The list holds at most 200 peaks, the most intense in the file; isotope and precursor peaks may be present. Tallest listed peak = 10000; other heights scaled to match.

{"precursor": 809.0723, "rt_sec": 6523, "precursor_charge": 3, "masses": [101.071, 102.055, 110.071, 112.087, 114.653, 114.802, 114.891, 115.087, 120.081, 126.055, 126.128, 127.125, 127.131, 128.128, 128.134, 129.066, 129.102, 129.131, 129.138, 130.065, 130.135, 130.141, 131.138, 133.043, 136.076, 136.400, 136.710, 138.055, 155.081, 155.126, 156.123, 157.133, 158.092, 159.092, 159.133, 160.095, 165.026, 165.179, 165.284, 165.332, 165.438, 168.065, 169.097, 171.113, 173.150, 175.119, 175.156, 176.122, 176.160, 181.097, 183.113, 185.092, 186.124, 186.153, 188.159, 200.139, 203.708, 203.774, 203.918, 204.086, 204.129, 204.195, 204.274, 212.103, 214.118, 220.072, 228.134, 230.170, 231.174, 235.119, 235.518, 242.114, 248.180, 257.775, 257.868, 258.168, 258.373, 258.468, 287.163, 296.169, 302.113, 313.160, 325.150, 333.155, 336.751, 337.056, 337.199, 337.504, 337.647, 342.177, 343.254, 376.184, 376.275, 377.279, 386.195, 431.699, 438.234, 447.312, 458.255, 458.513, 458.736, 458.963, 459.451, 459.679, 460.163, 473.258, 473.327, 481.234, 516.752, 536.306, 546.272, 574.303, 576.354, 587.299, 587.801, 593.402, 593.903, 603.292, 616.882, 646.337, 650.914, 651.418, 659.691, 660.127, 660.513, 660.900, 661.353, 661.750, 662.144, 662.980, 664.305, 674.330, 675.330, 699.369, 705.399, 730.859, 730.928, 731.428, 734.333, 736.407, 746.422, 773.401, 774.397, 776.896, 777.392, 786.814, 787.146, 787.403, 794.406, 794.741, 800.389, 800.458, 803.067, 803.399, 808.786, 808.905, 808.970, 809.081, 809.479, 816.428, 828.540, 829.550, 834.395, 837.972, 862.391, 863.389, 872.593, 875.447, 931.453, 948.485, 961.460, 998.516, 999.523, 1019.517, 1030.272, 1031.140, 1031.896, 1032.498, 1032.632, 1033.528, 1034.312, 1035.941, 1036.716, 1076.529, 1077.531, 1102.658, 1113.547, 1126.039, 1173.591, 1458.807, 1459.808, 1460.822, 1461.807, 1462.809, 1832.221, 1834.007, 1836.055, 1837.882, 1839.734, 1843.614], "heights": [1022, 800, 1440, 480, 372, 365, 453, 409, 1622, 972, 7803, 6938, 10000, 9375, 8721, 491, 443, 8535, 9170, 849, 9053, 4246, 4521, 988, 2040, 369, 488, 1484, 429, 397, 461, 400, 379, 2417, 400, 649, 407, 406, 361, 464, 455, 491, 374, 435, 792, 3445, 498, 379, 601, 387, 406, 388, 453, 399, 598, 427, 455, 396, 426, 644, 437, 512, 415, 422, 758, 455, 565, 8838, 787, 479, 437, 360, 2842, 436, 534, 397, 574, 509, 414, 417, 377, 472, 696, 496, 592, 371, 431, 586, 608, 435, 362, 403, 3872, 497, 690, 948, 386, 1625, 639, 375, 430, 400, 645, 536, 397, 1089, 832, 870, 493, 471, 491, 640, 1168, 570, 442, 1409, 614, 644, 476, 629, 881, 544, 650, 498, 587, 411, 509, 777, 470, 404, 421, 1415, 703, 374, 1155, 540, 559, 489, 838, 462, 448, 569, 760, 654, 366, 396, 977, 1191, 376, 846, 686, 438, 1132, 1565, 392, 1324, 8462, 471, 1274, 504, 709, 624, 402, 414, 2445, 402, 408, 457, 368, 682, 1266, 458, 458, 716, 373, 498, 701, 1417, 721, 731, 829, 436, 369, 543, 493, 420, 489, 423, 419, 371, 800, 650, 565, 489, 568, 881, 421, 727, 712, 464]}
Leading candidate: (tmt)-AGDTC(cam)QVALNFANEEEAK(tmt) (confidence 99%)
Elemental formula: C97[13C]8H167N25[15N]2O36S
Theoretical neutral mass: 2424.1997 Da
Share of listed intensity explained: 52%
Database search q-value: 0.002
Protein match: Actin nucleation-promoting factor WASL (Wasl, Q91YD9)
Residues: 108-125
Organism: Mus musculus
Residues whose order the peaks leave open: A1-D3, L9-F11, N13-E14
What each peak is:
* 376.275 = y1
* 447.312 = y2
* 576.354 = y3
* 705.399 = y4
* 948.485 = y6
* 1019.517 = y7
* 473.258 = b3
* 574.303 = b4
* 734.333 = b5
* 862.391 = b6
* 961.460 = b7
* 1032.498 = b8
* 816.428 = y5-H2O
* 931.453 = y6-NH3
* 773.401 = y12-H2O++
* 834.395 = a6
* 803.067 = prec-H2O+++
* 333.155 = int(NFA)
* 101.071 = imm. Q
* 102.055 = imm. E
* 120.081 = imm. F
* 133.043 = imm. C(cam)
* 230.170 = tag ion
* 126.128 = reporter ion
* 127.125 = reporter ion
* 127.131 = reporter ion
* 128.128 = reporter ion
* 128.134 = reporter ion
* 129.131 = reporter ion
* 129.138 = reporter ion
* 130.135 = reporter ion
* 130.141 = reporter ion
* 131.138 = reporter ion
* 231.174 = tag ion isotope
* 377.279 = y1 isotope
* 803.399 = prec-H2O+++ isotope
* 863.389 = b6 isotope

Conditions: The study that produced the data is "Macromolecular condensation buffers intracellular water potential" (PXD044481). The sample was prepared from Mus musculus. Experimental condition: material: primary lung fibroblasts; tmt channels: control, hypoosmotic, hyperosmotic, low temperature, high temperature (duplicates) mixed in one run. Peptides were generated by digestion with trypsin. Acquisition: HCD on Q Exactive.